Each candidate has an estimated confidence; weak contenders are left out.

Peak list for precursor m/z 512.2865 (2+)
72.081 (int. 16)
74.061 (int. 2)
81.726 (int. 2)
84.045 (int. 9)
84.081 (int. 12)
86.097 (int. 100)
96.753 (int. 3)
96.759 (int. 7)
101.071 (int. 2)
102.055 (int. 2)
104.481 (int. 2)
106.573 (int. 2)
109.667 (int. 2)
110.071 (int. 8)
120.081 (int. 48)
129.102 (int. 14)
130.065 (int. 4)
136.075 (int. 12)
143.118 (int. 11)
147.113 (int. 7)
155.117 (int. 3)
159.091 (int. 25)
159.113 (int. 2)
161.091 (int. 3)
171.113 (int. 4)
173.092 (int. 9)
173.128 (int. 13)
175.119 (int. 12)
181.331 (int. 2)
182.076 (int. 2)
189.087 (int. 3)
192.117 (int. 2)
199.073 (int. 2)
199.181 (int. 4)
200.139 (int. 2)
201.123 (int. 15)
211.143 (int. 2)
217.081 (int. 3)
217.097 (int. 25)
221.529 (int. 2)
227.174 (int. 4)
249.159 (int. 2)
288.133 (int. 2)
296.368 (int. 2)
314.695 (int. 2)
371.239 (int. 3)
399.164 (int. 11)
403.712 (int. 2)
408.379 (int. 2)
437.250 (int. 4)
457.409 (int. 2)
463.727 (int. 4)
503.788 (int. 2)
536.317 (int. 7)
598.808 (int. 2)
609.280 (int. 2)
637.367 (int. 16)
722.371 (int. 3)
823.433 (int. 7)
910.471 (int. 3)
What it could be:
- ISWTVVYR - 0.99
Formula: C49H74N12O12
Theoretical neutral mass: 1022.5549 Da
Error: +3.4 ppm
Explained intensity: 49%
Bond coverage: 6 of 7
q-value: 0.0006
Peaks accounted for:
175.119 → y1
437.250 → y3
536.317 → y4
637.367 → y5
823.433 → y6
910.471 → y7
201.123 → b2
403.712 → y6-NH3^2+
173.128 → a2
288.133 → int. WT
72.081 → immonium V
74.061 → immonium T
86.097 → immonium L/I
136.075 → immonium Y
159.091 → immonium W

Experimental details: The sample material stems from Trichoplax sp. H2. Proteins were proteolysed with trypsin. Setup: Q Exactive, HCD.